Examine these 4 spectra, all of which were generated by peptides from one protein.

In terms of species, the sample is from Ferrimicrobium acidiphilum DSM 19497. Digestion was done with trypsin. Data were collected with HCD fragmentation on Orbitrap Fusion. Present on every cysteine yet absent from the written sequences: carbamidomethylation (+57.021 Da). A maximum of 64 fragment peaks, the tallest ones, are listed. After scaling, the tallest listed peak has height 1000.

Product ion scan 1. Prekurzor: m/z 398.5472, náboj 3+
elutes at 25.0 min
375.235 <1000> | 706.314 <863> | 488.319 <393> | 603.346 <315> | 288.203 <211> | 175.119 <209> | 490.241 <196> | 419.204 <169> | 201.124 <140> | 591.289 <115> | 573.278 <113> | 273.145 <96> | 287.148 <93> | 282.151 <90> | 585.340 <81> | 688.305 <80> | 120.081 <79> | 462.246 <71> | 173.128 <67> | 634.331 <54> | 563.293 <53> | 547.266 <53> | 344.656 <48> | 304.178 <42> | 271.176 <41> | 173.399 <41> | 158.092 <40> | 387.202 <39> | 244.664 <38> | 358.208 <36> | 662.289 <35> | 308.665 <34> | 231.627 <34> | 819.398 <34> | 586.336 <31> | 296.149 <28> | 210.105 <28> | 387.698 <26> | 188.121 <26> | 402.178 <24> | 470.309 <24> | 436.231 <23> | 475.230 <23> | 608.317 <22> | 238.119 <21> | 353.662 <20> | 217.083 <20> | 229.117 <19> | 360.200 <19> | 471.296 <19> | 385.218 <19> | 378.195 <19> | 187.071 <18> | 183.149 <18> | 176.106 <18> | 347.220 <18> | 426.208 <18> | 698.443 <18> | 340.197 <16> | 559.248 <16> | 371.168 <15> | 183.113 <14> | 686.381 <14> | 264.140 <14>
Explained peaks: 175.119: y1 +R, 288.203: y2 +L, 375.235: y3 +S, 188.121: y3^2+, 488.319: y4 +L, 244.664: y4^2+, 603.346: y5 +D, 304.178: b2 +FR, 419.204: b3 +D, 210.105: b3^2+, 490.241: b4 +A, 591.289: b5 +T, 296.149: b5^2+, 706.314: b6 +D, 353.662: b6^2+, 819.398: b7 +L, 158.092: y1-17, 271.176: y2-17, 358.208: y3-17, 470.309: y4-18, 471.296: y4-17, 585.340: y5-18, 686.381: y6-18, 287.148: b2-17, 402.178: b3-17, 573.278: b5-18, 688.305: b6-18, 344.656: b6-18^2+, 462.246: a4, 563.293: a5, 173.128: internal LS-28, 183.113: internal LS-18, 187.071: internal DA, 201.124: internal LS, 217.083: internal TD, 229.117: internal DL, 120.081: Imm-F
Possible peptides:
  FRDATDLSLR: high, 99%

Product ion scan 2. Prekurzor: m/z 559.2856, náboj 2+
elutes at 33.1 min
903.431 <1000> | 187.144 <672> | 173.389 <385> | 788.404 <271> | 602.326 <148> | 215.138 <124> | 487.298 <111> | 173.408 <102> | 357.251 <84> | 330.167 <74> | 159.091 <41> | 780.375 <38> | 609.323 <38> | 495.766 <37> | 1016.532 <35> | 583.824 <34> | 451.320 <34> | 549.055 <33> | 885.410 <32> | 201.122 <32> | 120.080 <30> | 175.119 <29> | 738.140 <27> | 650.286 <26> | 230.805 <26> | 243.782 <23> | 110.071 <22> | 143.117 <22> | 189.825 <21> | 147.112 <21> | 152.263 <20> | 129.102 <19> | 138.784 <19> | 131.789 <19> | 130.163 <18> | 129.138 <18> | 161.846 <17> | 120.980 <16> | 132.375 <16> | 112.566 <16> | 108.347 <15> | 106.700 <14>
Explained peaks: 175.119: y1 +R, 487.298: y4 +QLA, 602.326: y5 +D, 788.404: y6 +W, 903.431: y7 +D, 215.138: b2 +TL, 330.167: b3 +D, 187.144: a2, 159.091: Imm-W
Possible peptides:
  TLDWDQLAR: high, 99%

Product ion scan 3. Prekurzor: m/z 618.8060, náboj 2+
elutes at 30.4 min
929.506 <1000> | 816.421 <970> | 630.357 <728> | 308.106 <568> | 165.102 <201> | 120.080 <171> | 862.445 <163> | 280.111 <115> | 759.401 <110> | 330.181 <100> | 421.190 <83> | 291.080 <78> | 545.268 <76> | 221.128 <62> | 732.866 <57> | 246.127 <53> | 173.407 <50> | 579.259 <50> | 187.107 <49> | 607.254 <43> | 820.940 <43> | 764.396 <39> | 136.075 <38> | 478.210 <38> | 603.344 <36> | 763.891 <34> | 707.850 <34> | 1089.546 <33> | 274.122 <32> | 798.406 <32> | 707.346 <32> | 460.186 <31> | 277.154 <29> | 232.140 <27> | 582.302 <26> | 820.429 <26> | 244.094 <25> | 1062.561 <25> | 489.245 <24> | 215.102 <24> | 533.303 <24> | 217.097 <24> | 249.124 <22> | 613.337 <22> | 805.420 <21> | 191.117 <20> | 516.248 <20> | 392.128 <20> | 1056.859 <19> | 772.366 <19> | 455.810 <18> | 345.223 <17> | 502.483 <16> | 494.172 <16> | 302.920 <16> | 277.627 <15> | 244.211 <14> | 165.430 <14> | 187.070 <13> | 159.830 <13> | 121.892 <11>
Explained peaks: 232.140: y2 +GR, 345.223: y3 +L, 533.303: y5 +TS, 630.357: y6 +P, 759.401: y7 +E, 816.421: y8 +G, 929.506: y9 +I, 545.268: y10^2+ +C, 308.106: b2 +FC, 421.190: b3 +I, 478.210: b4 +G, 607.254: b5 +E, 798.406: y8-18, 280.111: a2, 579.259: a5, 187.070: internal GE, 246.127: internal CI-28, 274.122: internal CI, 460.186: internal CIGE, 120.080: Imm-F
Possible peptides:
  FCIGEPTSLGR: high, 99%

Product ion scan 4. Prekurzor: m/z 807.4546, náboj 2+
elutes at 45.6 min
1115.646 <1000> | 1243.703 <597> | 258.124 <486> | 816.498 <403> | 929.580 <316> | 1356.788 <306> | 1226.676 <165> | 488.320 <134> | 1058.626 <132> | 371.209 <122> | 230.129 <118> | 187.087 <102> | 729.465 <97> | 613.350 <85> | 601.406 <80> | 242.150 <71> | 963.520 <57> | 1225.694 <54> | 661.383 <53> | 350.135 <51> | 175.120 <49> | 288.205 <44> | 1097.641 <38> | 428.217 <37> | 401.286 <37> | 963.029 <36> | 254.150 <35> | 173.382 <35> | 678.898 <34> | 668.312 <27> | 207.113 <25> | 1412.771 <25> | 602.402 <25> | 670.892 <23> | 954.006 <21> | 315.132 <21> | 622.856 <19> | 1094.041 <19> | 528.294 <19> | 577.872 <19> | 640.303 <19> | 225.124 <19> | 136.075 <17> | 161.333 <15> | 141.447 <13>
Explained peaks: 175.120: y1 +R, 288.205: y2 +L, 401.286: y3 +L, 488.320: y4 +S, 601.406: y5 +I, 729.465: y6 +Q, 816.498: y7 +S, 929.580: y8 +L, 1058.626: y9 +E, 1115.646: y10 +G, 1243.703: y11 +Q, 1356.788: y12 +L, 678.898: y12^2+, 258.124: b2 +AW, 371.209: b3 +L, 1097.641: y10-18, 1225.694: y11-18, 1226.676: y11-17, 613.350: y11-18^2+, 668.312: b6-17, 230.129: a2, 242.150: internal LQ, 315.132: internal QGE, 428.217: internal LQGE
Possible peptides:
  AWLQGELSQISLLR: high, 99%

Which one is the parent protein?
Uncharacterized protein (FEAC_07730, A0A0D8FWN4).

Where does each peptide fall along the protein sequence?
FCIGEPTSLGR (29-39), TLDWDQLAR (78-86), AWLQGELSQISLLR (172-185), FRDATDLSLR (231-240).

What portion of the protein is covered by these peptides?
44/331 residues (13%).